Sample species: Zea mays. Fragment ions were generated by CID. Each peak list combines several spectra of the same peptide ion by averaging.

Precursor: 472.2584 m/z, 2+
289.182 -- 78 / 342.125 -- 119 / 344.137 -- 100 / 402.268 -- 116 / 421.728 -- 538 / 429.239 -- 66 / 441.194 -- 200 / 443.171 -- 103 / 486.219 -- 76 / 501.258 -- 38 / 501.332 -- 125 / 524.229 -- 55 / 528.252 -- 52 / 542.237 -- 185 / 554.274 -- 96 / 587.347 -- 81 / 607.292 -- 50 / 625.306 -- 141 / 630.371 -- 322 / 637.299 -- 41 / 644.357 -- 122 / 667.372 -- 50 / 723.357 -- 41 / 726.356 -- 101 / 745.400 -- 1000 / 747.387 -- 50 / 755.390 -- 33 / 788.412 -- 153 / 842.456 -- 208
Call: TPDEVIAAK
Confidence: 0.99
PTMs: none
Calculated monoisotopic mass: 942.5022 Da
Intensity explained: 80%
Cleavages seen: 7 of 8
Order taken from the database: A8-K9
Assignments:
289.182 -- 78 y3 / 342.125 -- 119 internal PDE / 344.137 -- 100 internal DEV / 402.268 -- 116 y4 / 421.728 -- 538 y8++ / 429.239 -- 66 ? / 441.194 -- 200 internal PDEV / 443.171 -- 103 b4 / 486.219 -- 76 ? / 501.258 -- 38 ? / 501.332 -- 125 y5 / 524.229 -- 55 b5-H2O / 528.252 -- 52 ? / 542.237 -- 185 b5 / 554.274 -- 96 internal PDEVI / 587.347 -- 81 ? / 607.292 -- 50 ? / 625.306 -- 141 internal PDEVIA / 630.371 -- 322 y6 / 637.299 -- 41 ? / 644.357 -- 122 ? / 667.372 -- 50 ? / 723.357 -- 41 ? / 726.356 -- 101 b7 / 745.400 -- 1000 y7 / 747.387 -- 50 ? / 755.390 -- 33 ? / 788.412 -- 153 ? / 842.456 -- 208 y8